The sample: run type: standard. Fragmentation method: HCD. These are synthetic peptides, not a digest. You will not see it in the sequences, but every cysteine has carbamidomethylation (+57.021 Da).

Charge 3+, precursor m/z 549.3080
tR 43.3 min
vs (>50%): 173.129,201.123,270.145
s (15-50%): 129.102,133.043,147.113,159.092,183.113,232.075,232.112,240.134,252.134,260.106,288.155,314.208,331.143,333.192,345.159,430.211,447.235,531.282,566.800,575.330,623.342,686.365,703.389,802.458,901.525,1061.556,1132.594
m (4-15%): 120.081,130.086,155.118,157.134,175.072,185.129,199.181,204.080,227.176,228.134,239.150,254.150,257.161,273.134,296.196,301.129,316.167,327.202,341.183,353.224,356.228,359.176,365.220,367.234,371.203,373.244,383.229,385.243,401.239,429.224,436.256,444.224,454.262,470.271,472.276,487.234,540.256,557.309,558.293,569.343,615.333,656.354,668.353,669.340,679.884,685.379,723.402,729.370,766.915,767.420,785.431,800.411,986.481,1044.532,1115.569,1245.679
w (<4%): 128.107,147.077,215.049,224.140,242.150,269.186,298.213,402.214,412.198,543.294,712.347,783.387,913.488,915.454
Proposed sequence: ISSLLACVVQKNWK - confident
Modifications: only the fixed ones | Formula: C74H124N20O20S | Matched intensity: 83% | Neutral mass: 1644.902 Da | Residues the ladder does not order: none
Explained peaks: 147.11 y1 +K; 333.19 y2 +W; 447.24 y3 +N; 575.33 y4 +K; 703.39 y5 +Q; 802.46 y6 +V; 901.53 y7 +V; 1061.56 y8 +C; 531.28 y8(2+); 1132.59 y9 +A; 566.80 y9(2+); 1245.68 y10 +L; 623.34 y10(2+); 679.88 y11(2+) +L; 723.40 y12(2+) +S; 766.92 y13(2+) +S; 201.12 b2 +IS; 288.16 b3 +S; 401.24 b4 +L; 129.10 y1-H2O; 130.09 y1-NH3; 316.17 y2-NH3; 429.22 y3-H2O; 430.21 y3-NH3; 686.37 y5-NH3; 785.43 y6-NH3; 1044.53 y8-NH3; 1115.57 y9-NH3; 183.11 b2-H2O; 270.15 b3-H2O; 383.23 b4-H2O; 173.13 a2; 373.24 a4; 147.08 internal-SS-CO; 157.13 internal-LA-CO; 175.07 internal-SS; 185.13 internal-LA; 199.18 internal-LL-CO; 204.08 internal-AC-CO; 227.18 internal-LL; 228.13 internal-VQ; 232.08 internal-AC; 232.11 internal-CV-CO; 257.16 internal-QK; 260.11 internal-CV; 273.13 internal-NW-CO; 296.20 internal-SLL-H2O; 298.21 internal-LLA; 301.13 internal-NW; 314.21 internal-SLL; 327.20 internal-VVQ; 331.14 internal-ACV; 345.16 internal-LAC; 356.23 internal-VQK; 359.18 internal-CVV; 371.20 internal-QKN; 385.24 internal-SLLA; 444.22 internal-LACV; 470.27 internal-VQKN; 487.23 internal-CVVQ; 133.04 immonium C(cam); 159.09 immonium W; 767.42 y13(2+) 13C